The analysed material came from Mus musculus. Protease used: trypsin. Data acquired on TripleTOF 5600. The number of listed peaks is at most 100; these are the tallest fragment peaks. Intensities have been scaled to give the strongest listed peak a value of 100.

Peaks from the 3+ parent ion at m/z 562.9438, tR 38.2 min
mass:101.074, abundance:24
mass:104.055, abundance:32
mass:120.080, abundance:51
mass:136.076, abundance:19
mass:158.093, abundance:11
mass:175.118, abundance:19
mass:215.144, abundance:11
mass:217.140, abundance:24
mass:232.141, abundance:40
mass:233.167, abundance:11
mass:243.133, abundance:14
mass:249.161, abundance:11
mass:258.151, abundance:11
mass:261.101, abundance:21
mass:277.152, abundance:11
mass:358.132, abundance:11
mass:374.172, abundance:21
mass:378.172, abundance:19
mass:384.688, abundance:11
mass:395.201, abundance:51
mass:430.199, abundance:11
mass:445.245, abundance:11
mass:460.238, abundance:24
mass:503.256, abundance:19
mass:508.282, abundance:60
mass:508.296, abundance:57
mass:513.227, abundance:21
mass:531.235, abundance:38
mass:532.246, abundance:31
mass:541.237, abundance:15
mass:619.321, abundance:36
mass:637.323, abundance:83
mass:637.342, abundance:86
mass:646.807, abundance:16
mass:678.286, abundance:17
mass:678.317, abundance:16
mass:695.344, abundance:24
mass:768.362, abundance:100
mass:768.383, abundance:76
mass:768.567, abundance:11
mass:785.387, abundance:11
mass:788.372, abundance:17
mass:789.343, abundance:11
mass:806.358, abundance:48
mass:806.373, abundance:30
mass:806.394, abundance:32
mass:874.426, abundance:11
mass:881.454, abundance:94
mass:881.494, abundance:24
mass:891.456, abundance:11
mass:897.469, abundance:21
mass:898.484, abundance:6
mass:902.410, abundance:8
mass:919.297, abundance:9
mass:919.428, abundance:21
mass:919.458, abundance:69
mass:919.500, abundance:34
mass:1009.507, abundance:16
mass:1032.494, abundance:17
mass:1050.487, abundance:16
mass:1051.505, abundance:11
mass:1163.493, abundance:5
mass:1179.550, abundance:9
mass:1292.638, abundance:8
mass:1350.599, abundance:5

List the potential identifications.
KDGETFQLMELYGR 99%

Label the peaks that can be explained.
* 104.055 = immonium M
* 120.080 = immonium F
* 136.076 = immonium Y
* 158.093 = y1-17
* 175.118 = y1
* 232.141 = y2
* 243.133 = internal EL
* 249.161 = internal LY-28
* 277.152 = internal LY
* 374.172 = internal LME
* 378.172 = y3-17
* 384.688 = y6^2
* 395.201 = y3
* 430.199 = b4
* 460.238 = b8^2
* 508.282 = y4
* 513.227 = b5-18
* 531.235 = b5
* 619.321 = y5-18
* 637.323 = y5
* 646.807 = b11^2
* 678.317 = b6
* 768.362 = y6
* 788.372 = b7-18
* 789.343 = b7-17
* 806.373 = b7
* 881.454 = y7
* 891.456 = a8
* 902.410 = b8-17
* 919.458 = b8
* 1009.507 = y8
* 1032.494 = b9-18
* 1050.487 = b9
* 1179.550 = b10
* 1292.638 = b11

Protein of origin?
Major urinary protein 20 (Mup20, Q5FW60), residues 128 to 141; it is shared, with other genes numbering 1.

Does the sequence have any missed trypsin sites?
1 left uncut: after K1.

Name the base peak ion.
mz=768.362; ion=y6; description=the last 6 residues (MELYGR), charge 1+